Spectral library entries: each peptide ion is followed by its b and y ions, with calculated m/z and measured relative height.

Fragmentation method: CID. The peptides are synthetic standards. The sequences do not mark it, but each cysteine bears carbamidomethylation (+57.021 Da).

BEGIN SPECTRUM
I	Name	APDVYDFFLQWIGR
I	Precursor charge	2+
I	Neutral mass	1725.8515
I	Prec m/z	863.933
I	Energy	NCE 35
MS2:
284.124, 12 = b3
345.224, 18 = y3
383.193, 18 = b4
460.261, 1 = y7²⁺
531.304, 100 = y4
546.256, 21 = b5
591.309, 6 = y9²⁺
659.362, 81 = y5
661.283, 42 = b6
722.375, 7 = y11²⁺
772.446, 66 = y6
808.351, 38 = b7
828.414, 31 = y13²⁺
919.515, 71 = y7
955.420, 22 = b8
1066.583, 63 = y8
1068.504, 38 = b9
1181.610, 70 = y9
1196.562, 41 = b10
1344.674, 92 = y10
1382.642, 25 = b11
1443.742, 11 = y11
1495.726, 33 = b12
1552.747, 11 = b13
1558.769, 6 = y12
END SPECTRUM

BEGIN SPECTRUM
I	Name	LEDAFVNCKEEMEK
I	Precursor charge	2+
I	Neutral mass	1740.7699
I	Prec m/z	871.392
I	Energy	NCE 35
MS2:
243.134, 1 = b2
276.155, 2 = y2
358.161, 10 = b3
407.196, 14 = y3
429.198, 6 = b4
477.207, 1 = y7²⁺
534.228, 4 = y8²⁺
536.238, 14 = y4
539.255, 1 = b9²⁺
576.266, 12 = b5
583.763, 4 = y9²⁺
603.777, 2 = b10²⁺
657.297, 16 = y10²⁺
665.281, 13 = y5
668.298, 2 = b11²⁺
675.335, 8 = b6
692.815, 63 = y11²⁺
733.818, 3 = b12²⁺
750.329, 46 = y12²⁺
789.378, 8 = b7
793.376, 17 = y6
798.339, 6 = b13²⁺
814.850, 8 = y13²⁺
949.408, 3 = b8
953.407, 22 = y7
1067.450, 100 = y8
1077.503, 4 = b9
1166.518, 66 = y9
1206.546, 16 = b10
1313.586, 30 = y10
1335.589, 19 = b11
1384.624, 5 = y11
1466.629, 12 = b12
1499.651, 7 = y12
1595.672, 12 = b13
1628.693, 1 = y13
END SPECTRUM

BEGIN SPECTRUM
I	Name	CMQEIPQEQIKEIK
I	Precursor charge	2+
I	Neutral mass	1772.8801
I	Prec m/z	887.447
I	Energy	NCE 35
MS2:
260.197, 1 = y2
292.078, 1 = b2
389.239, 2 = y3
420.137, 5 = b3
444.263, 1 = y7²⁺
508.293, 1 = y8²⁺
517.334, 3 = y4
549.180, 15 = b4
613.361, 2 = y10²⁺
630.419, 3 = y5
662.264, 9 = b5
677.882, 1 = y11²⁺
693.331, 1 = b11²⁺
741.912, 6 = y12²⁺
757.853, 3 = b12²⁺
758.477, 3 = y6
759.316, 3 = b6
807.432, 2 = y13²⁺
814.395, 4 = b13²⁺
1015.578, 1 = y8
1016.418, 2 = b8
1112.631, 100 = y9
1144.476, 1 = b9
1225.715, 9 = y10
1257.560, 3 = b10
1354.758, 4 = y11
1385.655, 1 = b11
1482.816, 1 = y12
1514.698, 4 = b12
1627.782, 5 = b13
END SPECTRUM

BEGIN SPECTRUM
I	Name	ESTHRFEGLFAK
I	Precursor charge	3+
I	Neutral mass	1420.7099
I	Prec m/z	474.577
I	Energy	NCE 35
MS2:
147.113, 9 = y1
183.113, 1 = y3²⁺
217.082, 4 = b2
218.150, 7 = y2
228.098, 1 = b4²⁺
239.655, 1 = y4²⁺
268.166, 1 = y5²⁺
306.148, 3 = b5²⁺
318.130, 1 = b3
365.218, 9 = y3
379.683, 8 = b6²⁺
406.221, 4 = y7²⁺
444.204, 9 = b7²⁺
455.188, 4 = b4
472.715, 1 = b8²⁺
478.302, 1 = y4
484.272, 100 = y8²⁺
529.257, 9 = b9²⁺
535.324, 36 = y5
552.801, 37 = y9²⁺
603.325, 59 = y10²⁺
611.290, 2 = b5
638.309, 82 = b11²⁺
646.841, 15 = y11²⁺
664.366, 13 = y6
758.358, 1 = b6
811.435, 13 = y7
887.401, 1 = b7
1057.506, 1 = b9
END SPECTRUM

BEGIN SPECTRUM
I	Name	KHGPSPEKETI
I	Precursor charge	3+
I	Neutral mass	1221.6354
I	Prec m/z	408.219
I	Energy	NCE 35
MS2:
132.102, 6 = y1
162.095, 1 = b3²⁺
210.621, 2 = b4²⁺
233.150, 3 = y2
254.137, 8 = b5²⁺
266.161, 7 = b2
302.664, 5 = b6²⁺
310.169, 1 = y5²⁺
323.183, 3 = b3
358.695, 68 = y6²⁺
362.192, 2 = y3
367.185, 4 = b7²⁺
402.211, 100 = y7²⁺
420.235, 1 = b4
431.233, 4 = b8²⁺
450.737, 4 = y8²⁺
479.248, 6 = y9²⁺
490.287, 13 = y4
495.754, 8 = b9²⁺
507.267, 13 = b5
546.278, 45 = b10²⁺
547.777, 8 = y10²⁺
604.320, 1 = b6
619.330, 6 = y5
716.383, 19 = y6
733.363, 1 = b7
803.415, 1 = y7
861.458, 1 = b8
900.467, 1 = y8
957.489, 1 = y9
990.500, 1 = b9
END SPECTRUM

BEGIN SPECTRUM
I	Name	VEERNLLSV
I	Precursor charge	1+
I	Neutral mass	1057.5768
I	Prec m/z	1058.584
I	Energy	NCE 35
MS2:
318.202, 1 = y3
358.161, 1 = b3
431.286, 1 = y4
514.262, 5 = b4
545.329, 1 = y5
628.305, 3 = b5
701.430, 21 = y6
741.389, 2 = b6
830.473, 100 = y7
854.473, 5 = b7
941.505, 7 = b8
959.516, 41 = y8
END SPECTRUM

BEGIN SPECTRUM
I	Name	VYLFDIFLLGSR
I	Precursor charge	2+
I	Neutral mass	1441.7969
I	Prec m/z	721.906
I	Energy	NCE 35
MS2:
262.151, 4 = y2
263.139, 8 = b2
319.172, 8 = y3
376.223, 5 = b3
403.250, 15 = y7²⁺
432.257, 6 = y4
523.292, 4 = b4
534.298, 100 = y9²⁺
545.341, 7 = y5
638.318, 5 = b5
692.409, 11 = y6
751.403, 3 = b6
805.493, 5 = y7
898.471, 4 = b7
920.520, 8 = y8
1011.555, 3 = b8
1067.588, 9 = y9
1124.639, 8 = b9
1180.672, 6 = y10
1181.661, 5 = b10
1268.693, 5 = b11
1343.736, 1 = y11
END SPECTRUM

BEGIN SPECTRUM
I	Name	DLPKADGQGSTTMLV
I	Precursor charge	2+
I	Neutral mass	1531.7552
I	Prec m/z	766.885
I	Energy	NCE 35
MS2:
229.118, 1 = b2
231.170, 4 = y2
326.171, 3 = b3
349.179, 1 = b7²⁺
362.211, 2 = y3
413.209, 1 = b8²⁺
454.266, 3 = b4
463.258, 4 = y4
485.235, 2 = b10²⁺
525.303, 5 = b5
564.306, 2 = y5
586.283, 8 = b12²⁺
604.303, 6 = y12²⁺
640.330, 19 = b6
651.338, 35 = y6
651.803, 35 = b13²⁺
652.829, 68 = y13²⁺
697.352, 2 = b7
708.345, 100 = b14²⁺
708.360, 100 = y7
709.371, 77 = y14²⁺
825.410, 6 = b8
836.418, 2 = y8
882.432, 2 = b9
893.440, 6 = y9
969.464, 4 = b10
1008.467, 3 = y10
1070.511, 7 = b11
1079.504, 4 = y11
1171.559, 7 = b12
1207.599, 1 = y12
1302.599, 12 = b13
1304.651, 4 = y13
1415.683, 1 = b14
END SPECTRUM

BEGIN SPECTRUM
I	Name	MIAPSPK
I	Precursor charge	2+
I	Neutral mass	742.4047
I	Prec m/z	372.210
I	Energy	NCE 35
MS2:
147.113, 1 = y1
245.132, 37 = b2
250.147, 1 = y5²⁺
306.689, 1 = y6²⁺
316.169, 8 = b3
331.198, 1 = y3
413.222, 1 = b4
428.250, 12 = y4
499.287, 100 = y5
500.254, 14 = b5
597.307, 1 = b6
612.372, 18 = y6
END SPECTRUM

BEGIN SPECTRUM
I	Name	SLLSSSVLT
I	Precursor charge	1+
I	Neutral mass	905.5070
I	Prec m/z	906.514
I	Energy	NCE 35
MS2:
314.207, 2 = b3
332.218, 1 = y3
401.239, 4 = b4
419.250, 2 = y4
488.271, 7 = b5
506.282, 3 = y5
575.304, 12 = b6
593.314, 11 = y6
674.372, 73 = b7
706.398, 51 = y7
787.456, 100 = b8
819.482, 1 = y8
END SPECTRUM

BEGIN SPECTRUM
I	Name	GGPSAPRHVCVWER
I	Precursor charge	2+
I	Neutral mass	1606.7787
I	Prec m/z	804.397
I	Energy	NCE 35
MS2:
299.135, 8 = b4
304.162, 4 = y2
312.167, 1 = b7²⁺
370.172, 10 = b5
380.696, 1 = b8²⁺
430.230, 7 = b9²⁺
467.225, 2 = b6
490.241, 25 = y3
493.237, 7 = y7²⁺
510.246, 21 = b10²⁺
559.780, 28 = b11²⁺
571.288, 3 = y8²⁺
589.309, 17 = y4
619.814, 52 = y9²⁺
623.326, 34 = b7
652.819, 22 = b12²⁺
655.333, 22 = y10²⁺
698.849, 5 = y11²⁺
717.341, 48 = b13²⁺
747.375, 16 = y12²⁺
749.340, 39 = y5
760.385, 26 = b8
775.886, 11 = y13²⁺
848.408, 33 = y6
859.453, 35 = b9
985.467, 97 = y7
1019.484, 11 = b10
1118.552, 45 = b11
1141.568, 1 = y8
1238.621, 4 = y9
1304.632, 16 = b12
1309.658, 1 = y10
1396.690, 1 = y11
1433.674, 100 = b13
END SPECTRUM

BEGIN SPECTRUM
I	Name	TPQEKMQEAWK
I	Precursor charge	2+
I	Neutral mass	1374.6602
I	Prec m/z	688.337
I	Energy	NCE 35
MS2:
199.108, 1 = b2
327.166, 4 = b3
331.169, 1 = y5²⁺
333.192, 19 = y2
358.176, 1 = b6²⁺
404.229, 23 = y3
422.205, 1 = b7²⁺
456.209, 17 = b4
460.737, 4 = y7²⁺
486.726, 1 = b8²⁺
522.245, 4 = b9²⁺
525.258, 1 = y8²⁺
533.272, 17 = y4
584.304, 18 = b5
589.287, 42 = y9²⁺
615.285, 12 = b10²⁺
637.814, 100 = y10²⁺
661.330, 16 = y5
715.344, 8 = b6
792.371, 50 = y6
843.403, 9 = b7
920.466, 44 = y7
972.445, 24 = b8
1043.483, 35 = b9
1049.508, 41 = y8
1177.567, 16 = y9
1229.562, 35 = b10
1274.620, 1 = y10
END SPECTRUM

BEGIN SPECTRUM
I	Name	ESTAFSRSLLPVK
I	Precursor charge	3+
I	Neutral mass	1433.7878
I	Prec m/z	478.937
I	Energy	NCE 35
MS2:
147.113, 1 = y1
172.121, 1 = y3²⁺
217.082, 1 = b2
228.663, 3 = y4²⁺
246.181, 1 = y2
285.205, 1 = y5²⁺
318.130, 1 = b3
328.721, 2 = y6²⁺
343.234, 19 = y3
389.167, 1 = b4
390.188, 1 = b7²⁺
406.771, 14 = y7²⁺
433.704, 1 = b8²⁺
450.287, 65 = y8²⁺
456.318, 30 = y4
490.246, 3 = b9²⁺
523.821, 100 = y9²⁺
536.235, 1 = b5
559.340, 10 = y10²⁺
569.402, 6 = y5
609.864, 9 = y11²⁺
623.267, 2 = b6
644.848, 1 = b12²⁺
656.434, 9 = y6
779.368, 1 = b7
812.535, 1 = y7
899.567, 1 = y8
1092.568, 1 = b10
END SPECTRUM